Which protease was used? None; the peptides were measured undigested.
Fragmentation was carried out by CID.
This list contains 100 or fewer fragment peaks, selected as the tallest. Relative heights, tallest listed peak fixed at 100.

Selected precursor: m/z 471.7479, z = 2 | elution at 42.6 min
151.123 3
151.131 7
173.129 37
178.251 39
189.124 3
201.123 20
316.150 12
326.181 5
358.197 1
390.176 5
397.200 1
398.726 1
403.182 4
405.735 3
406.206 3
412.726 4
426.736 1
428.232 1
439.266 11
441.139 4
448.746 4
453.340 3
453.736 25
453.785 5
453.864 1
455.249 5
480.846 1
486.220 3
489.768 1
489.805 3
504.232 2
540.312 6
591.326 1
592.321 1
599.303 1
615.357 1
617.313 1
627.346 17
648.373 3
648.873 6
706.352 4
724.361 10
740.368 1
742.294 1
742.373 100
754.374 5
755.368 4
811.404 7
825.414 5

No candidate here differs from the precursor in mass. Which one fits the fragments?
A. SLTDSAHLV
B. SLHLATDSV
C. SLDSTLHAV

The answer is SLDSTLHAV, option C. Series b and y, matched ions: 6 for A, 4 for B and 14 for C.

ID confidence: confident, 99%
Peak annotations:
a2	173.129
y2	189.124
b2	201.123
b3	316.150
y3	326.181
b4	403.182
y8++	428.232
y4	439.266
b5-H2O	486.220
b5	504.232
y5	540.312
b6-H2O	599.303
b6	617.313
y6	627.346
y7-H2O	724.361
y7	742.373
b7	754.374
b8	825.414